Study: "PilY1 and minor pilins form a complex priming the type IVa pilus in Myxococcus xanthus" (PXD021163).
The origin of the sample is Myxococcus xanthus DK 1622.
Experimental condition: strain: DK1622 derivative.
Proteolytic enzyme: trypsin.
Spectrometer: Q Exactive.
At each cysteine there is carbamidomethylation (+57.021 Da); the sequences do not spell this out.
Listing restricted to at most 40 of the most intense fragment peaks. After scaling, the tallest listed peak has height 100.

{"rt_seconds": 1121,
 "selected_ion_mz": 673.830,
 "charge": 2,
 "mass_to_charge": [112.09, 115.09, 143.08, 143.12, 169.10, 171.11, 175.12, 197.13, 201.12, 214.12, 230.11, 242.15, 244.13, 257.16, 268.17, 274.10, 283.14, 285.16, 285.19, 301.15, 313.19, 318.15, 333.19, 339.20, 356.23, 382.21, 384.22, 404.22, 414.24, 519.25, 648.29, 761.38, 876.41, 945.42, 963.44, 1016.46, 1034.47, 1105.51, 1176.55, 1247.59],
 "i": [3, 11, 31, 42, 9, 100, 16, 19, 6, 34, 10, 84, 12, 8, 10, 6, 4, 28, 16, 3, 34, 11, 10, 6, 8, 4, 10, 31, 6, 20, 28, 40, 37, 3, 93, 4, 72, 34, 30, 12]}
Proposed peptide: VAAAASDLEDASAR
Probability correct: 99%
Calculated mass: 1345.6474 Da
Bonds covered: 12 of 13
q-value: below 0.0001
Protein match: Encapsulin nanocompartment cargo protein EncD (encD, Q1D9P3)
Observed mass: 1345.645 Da
Residues whose order the peaks leave open: S12-A13
Ion assignments: {"175.12": "y1 +R", "333.19": "y3 +SA", "404.22": "y4 +A", "519.25": "y5 +D", "648.29": "y6 +E", "761.38": "y7 +L", "876.41": "y8 +D", "963.44": "y9 +S", "1034.47": "y10 +A", "1105.51": "y11 +A", "1176.55": "y12 +A", "1247.59": "y13 +A", "171.11": "b2 +VA", "242.15": "b3 +A", "313.19": "b4 +A", "384.22": "b5 +A", "945.42": "y9-H2O", "1016.46": "y10-H2O", "143.12": "a2", "285.19": "a4", "356.23": "a5", "115.09": "int AA-CO", "143.08": "int AA", "214.12": "int AAA", "230.11": "int AAS", "274.10": "int ASD", "285.16": "int AAAA", "301.15": "int AAAS", "112.09": "imm R-NH3"}